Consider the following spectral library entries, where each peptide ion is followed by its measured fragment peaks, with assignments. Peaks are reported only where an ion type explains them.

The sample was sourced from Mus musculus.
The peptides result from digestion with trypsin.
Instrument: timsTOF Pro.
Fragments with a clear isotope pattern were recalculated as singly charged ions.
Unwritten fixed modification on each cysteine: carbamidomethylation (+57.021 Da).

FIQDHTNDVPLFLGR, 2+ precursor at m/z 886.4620
702.430/9 [y6],801.497/4 [y7],971.422/3 [b8],1030.571/3 [y9],1070.487/3 [b9],
1131.615/3 [y10],1250.665/1 [y11-H2O],1268.675/4 [y11],1383.701/2 [y12],1494.743/4 [y13-NH3],
1511.761/6 [y13],1624.853/1 [y14],1771.917/100 [p]
Confidence: almost certain, 99%

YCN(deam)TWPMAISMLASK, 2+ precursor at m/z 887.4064
324.099/8 [b2],400.253/100 [y4-H2O],418.259/9 [y4],512.179/8 [a4],540.176/10 [b4],
563.193/6 [internal-CN(deam)TW],631.292/6 [internal-PMAISM],636.336/29 [y6],698.261/14 [a5],726.257/12 [b5],
749.417/6 [y7],820.461/14 [y8],1048.552/82 [y10],1234.634/24 [y11],1450.696/5 [y13]
Confidence: highly likely, 95%